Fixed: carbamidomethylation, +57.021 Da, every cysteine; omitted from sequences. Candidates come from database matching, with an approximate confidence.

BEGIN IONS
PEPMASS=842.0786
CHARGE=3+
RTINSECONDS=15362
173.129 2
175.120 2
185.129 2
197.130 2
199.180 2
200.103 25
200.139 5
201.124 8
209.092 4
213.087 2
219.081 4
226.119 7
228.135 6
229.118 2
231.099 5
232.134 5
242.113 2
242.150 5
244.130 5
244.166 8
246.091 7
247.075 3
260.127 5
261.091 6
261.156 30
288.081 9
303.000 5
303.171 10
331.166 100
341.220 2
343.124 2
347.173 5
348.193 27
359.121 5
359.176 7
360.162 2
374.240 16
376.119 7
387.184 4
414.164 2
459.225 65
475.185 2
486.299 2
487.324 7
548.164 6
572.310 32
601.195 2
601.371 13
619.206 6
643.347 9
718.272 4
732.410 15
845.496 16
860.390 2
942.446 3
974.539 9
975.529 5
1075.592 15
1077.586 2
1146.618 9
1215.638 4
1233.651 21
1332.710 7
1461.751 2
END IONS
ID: LFAQ[Deamidated]LAGDDMEVSATELMNILNK
Assignment confidence: medium
Competing matches: LFAQLAGDDMEVSATELMNILNK isolated at M+1 - very low
Measured neutral mass: 2523.214 Da
Peaks accounted for (best match):
242.150 LAG internal
244.130 y2-NH3
244.166 y4^2
261.156 b2
288.081 GDD internal
341.220 NIL internal
359.121 AGDD internal
359.176 LMN internal
360.162 MEV internal
374.240 y3
376.119 DME internal
475.185 DMEV internal
487.324 y4
601.371 y5
732.410 y6
845.496 y7
974.539 y8
1075.592 y9
1146.618 y10
1215.638 y11-H2O
1233.651 y11
1332.710 y12
1461.751 y13

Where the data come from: Derived from Homo sapiens. Conditions of this sample: material: cell line; strain: OVCAR5. The digestion used trypsin. Tandem mass spectra were obtained by HCD.